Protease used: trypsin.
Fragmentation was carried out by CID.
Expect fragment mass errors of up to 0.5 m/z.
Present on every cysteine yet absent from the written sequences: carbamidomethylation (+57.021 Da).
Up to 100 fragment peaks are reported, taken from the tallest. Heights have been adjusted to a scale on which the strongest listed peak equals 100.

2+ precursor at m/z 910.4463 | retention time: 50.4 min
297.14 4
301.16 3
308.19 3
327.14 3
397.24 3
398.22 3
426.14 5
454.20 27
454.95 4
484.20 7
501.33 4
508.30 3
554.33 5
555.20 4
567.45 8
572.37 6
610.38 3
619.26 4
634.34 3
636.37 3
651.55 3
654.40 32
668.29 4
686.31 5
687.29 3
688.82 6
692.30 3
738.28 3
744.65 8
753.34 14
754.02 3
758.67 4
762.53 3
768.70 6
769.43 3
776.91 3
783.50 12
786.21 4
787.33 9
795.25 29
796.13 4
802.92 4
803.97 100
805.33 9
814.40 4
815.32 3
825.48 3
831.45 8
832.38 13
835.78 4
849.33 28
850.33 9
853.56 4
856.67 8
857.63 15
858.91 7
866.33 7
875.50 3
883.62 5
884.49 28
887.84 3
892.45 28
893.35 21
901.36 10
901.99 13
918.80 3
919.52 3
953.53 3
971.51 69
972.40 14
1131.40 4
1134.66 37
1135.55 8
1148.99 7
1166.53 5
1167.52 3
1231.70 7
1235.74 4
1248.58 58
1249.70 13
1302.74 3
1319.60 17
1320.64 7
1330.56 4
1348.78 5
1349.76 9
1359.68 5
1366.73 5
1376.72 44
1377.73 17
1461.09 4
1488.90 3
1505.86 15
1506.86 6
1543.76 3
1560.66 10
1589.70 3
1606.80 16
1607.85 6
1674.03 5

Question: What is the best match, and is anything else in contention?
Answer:
#1 NVTEGANYSTESIGHIK	0.99

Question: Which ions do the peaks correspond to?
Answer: 297.14 (b3-H2O), 397.24 (y3), 426.14 (b4-H2O), 454.20 (y4), 484.20 (b5-NH3), 501.33 (b5), 554.33 (b6-H2O), 567.45 (y5), 572.37 (b6), 636.37 (y6-H2O), 654.40 (y6), 668.29 (b7-H2O), 686.31 (b7), 687.29 (b7 isotope), 688.82 (y13++), 753.34 (y14++), 783.50 (y7), 803.97 (y15++), 831.45 (b8-H2O), 832.38 (b8-NH3), 849.33 (b8), 850.33 (b8 isotope), 853.56 (y16++), 884.49 (y8), 901.36 (p-H2O++), 953.53 (y9-H2O), 971.51 (y9), 972.40 (y9 isotope), 1134.66 (y10), 1135.55 (y10 isotope), 1166.53 (b11), 1167.52 (b11 isotope), 1248.58 (y11), 1249.70 (y11 isotope), 1302.74 (y12-NH3), 1319.60 (y12), 1320.64 (y12 isotope), 1359.68 (y13-NH3), 1366.73 (b13), 1376.72 (y13), 1377.73 (y13 isotope), 1505.86 (y14), 1506.86 (y14 isotope), 1543.76 (b15-NH3), 1560.66 (b15), 1589.70 (y15-NH3), 1606.80 (y15), 1607.85 (y15 isotope)

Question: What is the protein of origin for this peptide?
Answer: Uncharacterized protein YqaP (yqaP, P45913), residues 238 to 254.

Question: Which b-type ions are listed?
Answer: b5, b6, b7, b8, b11, b13 and b15.

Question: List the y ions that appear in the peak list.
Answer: y3, y4, y5, y6, y7, y8, y9, y10, y11, y12, y13, y14, y15 and y16.